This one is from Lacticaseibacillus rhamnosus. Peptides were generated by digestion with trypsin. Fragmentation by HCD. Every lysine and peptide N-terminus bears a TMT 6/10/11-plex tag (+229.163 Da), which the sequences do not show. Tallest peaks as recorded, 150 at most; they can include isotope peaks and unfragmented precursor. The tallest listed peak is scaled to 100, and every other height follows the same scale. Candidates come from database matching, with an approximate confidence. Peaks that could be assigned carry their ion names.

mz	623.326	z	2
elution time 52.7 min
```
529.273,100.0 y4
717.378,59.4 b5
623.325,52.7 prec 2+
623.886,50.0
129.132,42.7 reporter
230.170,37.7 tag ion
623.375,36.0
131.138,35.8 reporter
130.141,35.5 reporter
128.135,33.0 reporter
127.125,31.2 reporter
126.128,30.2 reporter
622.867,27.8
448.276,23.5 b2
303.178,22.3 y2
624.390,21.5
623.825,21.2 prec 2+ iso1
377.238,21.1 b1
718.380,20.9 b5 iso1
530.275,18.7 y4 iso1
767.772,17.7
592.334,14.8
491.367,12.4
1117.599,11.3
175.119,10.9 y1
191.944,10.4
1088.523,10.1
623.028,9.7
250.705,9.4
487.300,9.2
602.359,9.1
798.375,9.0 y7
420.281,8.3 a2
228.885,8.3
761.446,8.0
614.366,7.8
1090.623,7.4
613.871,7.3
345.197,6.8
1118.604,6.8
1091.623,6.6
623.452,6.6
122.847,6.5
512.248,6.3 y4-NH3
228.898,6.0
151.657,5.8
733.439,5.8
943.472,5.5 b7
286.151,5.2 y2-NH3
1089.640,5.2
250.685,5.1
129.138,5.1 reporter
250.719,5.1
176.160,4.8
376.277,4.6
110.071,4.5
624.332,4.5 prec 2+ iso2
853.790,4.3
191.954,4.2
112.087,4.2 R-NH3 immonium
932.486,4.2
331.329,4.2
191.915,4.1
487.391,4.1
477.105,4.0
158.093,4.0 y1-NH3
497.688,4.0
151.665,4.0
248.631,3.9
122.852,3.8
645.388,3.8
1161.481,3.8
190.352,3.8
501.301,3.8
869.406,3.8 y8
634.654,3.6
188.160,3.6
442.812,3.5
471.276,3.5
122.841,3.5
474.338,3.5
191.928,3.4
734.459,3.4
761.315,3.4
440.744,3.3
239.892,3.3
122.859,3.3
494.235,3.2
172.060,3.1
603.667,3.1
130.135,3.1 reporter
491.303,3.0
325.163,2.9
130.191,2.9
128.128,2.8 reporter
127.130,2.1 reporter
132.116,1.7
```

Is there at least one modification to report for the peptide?
No, none to report.

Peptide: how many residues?
A total of 9 residues.

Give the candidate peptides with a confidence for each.
FAPGDPEQR
Est. probability: 99%

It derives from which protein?
Cytidylate kinase (cmk, A0AAC9Q1T3), residues 66 to 74.

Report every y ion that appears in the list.
y1, y2, y4, y7 and y8.

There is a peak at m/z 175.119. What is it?
The peak at m/z 175.119 is assigned to y1, which represents the last residue (R), charge 1+.